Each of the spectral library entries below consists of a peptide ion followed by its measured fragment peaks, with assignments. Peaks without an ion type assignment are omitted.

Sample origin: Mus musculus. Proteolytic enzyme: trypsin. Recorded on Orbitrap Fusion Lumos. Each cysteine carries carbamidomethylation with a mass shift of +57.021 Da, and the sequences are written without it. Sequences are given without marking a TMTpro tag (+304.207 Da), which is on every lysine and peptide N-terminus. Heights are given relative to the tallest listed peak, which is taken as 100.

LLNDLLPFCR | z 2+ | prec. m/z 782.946
    120.080 | 96 [Imm-F]
    158.092 | 12 [y1-NH3+]
    175.118 | 40 [y1+]
    305.214 | 61 [intact tag]
    318.122 | 17 [y2-NH3+]
    343.160 | 17 [LND internal]
    390.303 | 22 [a1+]
    405.158 | 11 [PFC internal]
    418.298 | 53 [b1+]
    531.381 | 22 [b2+]
    562.243 | 51 [y4-NH3+]
    579.270 | 51 [y4+]
    692.352 | 12 [y5+]
    760.451 | 65 [b4+]
    805.437 | 100 [y6+]
    873.535 | 24 [b5+]
    920.464 | 9 [y7+]
    986.621 | 10 [b6+]
    1034.504 | 11 [y8+]
    1147.590 | 24 [y9+]
ID confidence: very strong, 99%